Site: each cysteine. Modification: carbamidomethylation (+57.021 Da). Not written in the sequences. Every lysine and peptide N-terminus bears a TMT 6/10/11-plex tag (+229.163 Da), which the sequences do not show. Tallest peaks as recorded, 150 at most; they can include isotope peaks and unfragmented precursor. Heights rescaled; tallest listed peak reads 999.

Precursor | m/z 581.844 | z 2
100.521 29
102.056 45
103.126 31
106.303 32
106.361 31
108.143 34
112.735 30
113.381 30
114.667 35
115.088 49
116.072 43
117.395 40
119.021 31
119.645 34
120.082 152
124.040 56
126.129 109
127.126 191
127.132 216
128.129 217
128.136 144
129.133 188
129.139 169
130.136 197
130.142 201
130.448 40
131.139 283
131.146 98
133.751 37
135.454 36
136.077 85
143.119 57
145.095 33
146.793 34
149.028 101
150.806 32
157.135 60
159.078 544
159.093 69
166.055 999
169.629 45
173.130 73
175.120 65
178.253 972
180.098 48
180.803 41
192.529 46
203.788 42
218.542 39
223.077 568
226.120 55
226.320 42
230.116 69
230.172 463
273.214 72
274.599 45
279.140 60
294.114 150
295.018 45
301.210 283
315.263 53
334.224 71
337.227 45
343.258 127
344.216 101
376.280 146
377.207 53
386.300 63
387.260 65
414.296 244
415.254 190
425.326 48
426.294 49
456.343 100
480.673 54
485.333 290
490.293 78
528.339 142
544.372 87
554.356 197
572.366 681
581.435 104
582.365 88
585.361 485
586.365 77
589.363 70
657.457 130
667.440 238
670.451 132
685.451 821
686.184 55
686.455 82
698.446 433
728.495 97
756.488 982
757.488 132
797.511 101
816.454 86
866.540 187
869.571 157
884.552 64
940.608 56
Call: ALASLAIAGM(+15.99)
Probability correct: 99%
Chemical formula: C48[13C]4H92N11[15N]O15S
Explained intensity: 61%
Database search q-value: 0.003
Protein: Putative cell wall binding repeat 2-containing protein (Dhaf_4483, B8FWI6)
Residues: 7-16
Protein's organism: Desulfitobacterium hafniense
Neutral mass: 1161.673 Da
Cleavage: one end was not made by the enzyme
Order not shown by the fragments: none
Explained peaks: 102.06 y1-64, 126.13 reporter, 127.13 reporter, 127.13 reporter, 128.13 reporter, 128.14 reporter, 129.13 reporter, 129.14 reporter, 130.14 reporter, 130.14 reporter, 131.14 reporter, 131.15 reporter, 159.08 y2-64, 166.06 y1, 223.08 y2, 230.12 y3-64, 230.17 whole tag, 273.21 a1, 294.11 y3, 301.21 b1, 386.30 a2, 414.30 b2, 485.33 b3, 544.37 a4, 554.36 b4-18, 572.37 b4, 657.46 a5, 667.44 b5-18, 685.45 b5, 686.46 b5 isotope, 728.50 a6, 756.49 b6, 757.49 b6 isotope, 869.57 b7, 940.61 b8

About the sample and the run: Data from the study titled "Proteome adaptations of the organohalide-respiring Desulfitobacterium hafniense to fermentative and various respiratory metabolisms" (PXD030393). Derived from Desulfitobacterium hafniense DCB-2. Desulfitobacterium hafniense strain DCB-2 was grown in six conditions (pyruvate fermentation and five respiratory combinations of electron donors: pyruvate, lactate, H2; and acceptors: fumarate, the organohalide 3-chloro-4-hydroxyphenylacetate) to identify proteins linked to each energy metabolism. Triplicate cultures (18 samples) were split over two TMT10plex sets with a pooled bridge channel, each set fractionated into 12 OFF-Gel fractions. Sample details: strain: DCB-2; material: cells; extract: OFF-Gel peptide fraction; fraction: 06. Protease for the digest: trypsin. Instrument: Orbitrap Fusion Lumos; fragmentation: HCD.